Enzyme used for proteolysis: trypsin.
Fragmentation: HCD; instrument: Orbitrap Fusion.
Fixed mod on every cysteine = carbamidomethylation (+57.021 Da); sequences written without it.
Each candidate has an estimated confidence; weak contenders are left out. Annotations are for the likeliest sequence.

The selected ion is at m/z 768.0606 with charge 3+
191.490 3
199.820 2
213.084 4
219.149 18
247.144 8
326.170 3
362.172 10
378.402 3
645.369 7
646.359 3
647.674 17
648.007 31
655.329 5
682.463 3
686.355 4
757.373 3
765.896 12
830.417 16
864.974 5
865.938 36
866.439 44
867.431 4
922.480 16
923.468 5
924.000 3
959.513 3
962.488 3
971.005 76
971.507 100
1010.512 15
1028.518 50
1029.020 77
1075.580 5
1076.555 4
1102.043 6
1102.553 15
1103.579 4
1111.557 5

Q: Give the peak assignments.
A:
645.369: y6
1075.580: y9 +WMI
765.896: y13²⁺
830.417: y14²⁺ +E
865.938: y15²⁺ +A
922.480: y16²⁺ +L
971.005: y17²⁺ +P
647.674: y17³⁺
1028.518: y18²⁺ +D
1102.043: y19²⁺ +F
247.144: b2 +VF
362.172: b3 +D
1029.020: b18²⁺
962.488: y17-NH3²⁺
219.149: a2
326.170: internal-DPL
648.007: y17³⁺ isotope
866.439: y15²⁺ isotope
971.507: y17²⁺ isotope

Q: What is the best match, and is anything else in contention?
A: VFDPLAESRPDWMITQGIAR (confident)